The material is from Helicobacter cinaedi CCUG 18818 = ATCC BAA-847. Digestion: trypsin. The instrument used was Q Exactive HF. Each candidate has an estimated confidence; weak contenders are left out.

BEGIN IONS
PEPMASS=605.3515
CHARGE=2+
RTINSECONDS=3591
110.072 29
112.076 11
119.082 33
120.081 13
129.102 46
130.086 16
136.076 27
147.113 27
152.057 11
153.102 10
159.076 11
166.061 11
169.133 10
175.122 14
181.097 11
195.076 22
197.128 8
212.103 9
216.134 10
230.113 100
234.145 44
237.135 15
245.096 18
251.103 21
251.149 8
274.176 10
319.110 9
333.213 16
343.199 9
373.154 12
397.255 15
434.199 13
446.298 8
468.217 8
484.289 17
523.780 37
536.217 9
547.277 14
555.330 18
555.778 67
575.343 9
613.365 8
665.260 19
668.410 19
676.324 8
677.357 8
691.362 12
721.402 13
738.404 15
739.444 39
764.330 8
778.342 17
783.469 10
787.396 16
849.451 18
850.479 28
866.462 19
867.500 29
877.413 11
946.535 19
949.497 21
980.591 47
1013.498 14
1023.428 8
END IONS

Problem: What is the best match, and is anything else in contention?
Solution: TQIQALASHLK
Reliability: high

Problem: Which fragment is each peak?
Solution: b2 230.113, y9 980.591, y1-H2O 129.102, y7 739.444, b10-NH3²⁺ 523.780, y8 867.500, imm(H) 110.072, y8-NH3 850.479, y1 147.113, y6 668.410, y5 555.330, y4 484.289, y1-NH3 130.086, y3 397.255, b3 343.199, b2-H2O 212.103
Probably co-isolated: VPM[Oxidation]QYEIVSK (2+), giving b2 197.128, y2 234.145, y3 333.213, y4 446.298, y5 575.343, y6 738.404, b6 764.330, y7 866.462, b7 877.413, y8 1013.498